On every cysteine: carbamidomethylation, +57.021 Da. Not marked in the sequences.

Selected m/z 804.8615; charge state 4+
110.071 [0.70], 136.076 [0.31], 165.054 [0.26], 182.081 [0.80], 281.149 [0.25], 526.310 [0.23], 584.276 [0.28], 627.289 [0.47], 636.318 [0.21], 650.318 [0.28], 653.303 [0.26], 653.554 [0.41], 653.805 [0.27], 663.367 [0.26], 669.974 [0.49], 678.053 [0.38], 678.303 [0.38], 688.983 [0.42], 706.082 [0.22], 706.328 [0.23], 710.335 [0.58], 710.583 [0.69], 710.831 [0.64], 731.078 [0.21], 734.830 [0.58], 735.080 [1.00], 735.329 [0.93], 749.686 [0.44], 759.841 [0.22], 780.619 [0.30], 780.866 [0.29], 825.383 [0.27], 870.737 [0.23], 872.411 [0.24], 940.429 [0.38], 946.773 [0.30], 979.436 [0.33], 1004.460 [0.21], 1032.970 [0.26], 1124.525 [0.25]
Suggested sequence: RQQLHGQEQGHHGQEEQGLS[Phospho]PEHVEVY
Est. probability: 0.85
Modifications: phosphorylation on S20; Elemental formula: C132H199N44O49P; Theoretical neutral mass: 3215.4170 Da; Matched intensity: 46%; Source protein: Protamine-2 (PRM2, P04554); Taxon: Homo sapiens; Precursor neutral mass: 3215.417 Da; Order not fixed by the main ion series: R1-L4, G6-H11, H12-E15, L19-S20, P21-E25
Fragment ions:
- H immonium, 110.071
- Y immonium, 136.076
- y1, 182.081
- y2, 281.149
- b4, 526.310
- b15³⁺, 584.276
- b16³⁺, 627.289
- b11²⁺, 650.318
- b5, 663.367
- b17³⁺, 669.974
- b18³⁺, 688.983
- b12-NH3²⁺, 710.335
- b12-NH3²⁺+i, 710.831
- y7, 872.411
- b16²⁺, 940.429
- b25³⁺, 979.436
- b17²⁺, 1004.460
- b18²⁺, 1032.970

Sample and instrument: The specimen is from Homo sapiens. Sample conditions: material: sperm; extract: acid-extracted protamines, gel bands of protamine 1 and 2. Digest: chymotrypsin. Acquired on Orbitrap Fusion Lumos.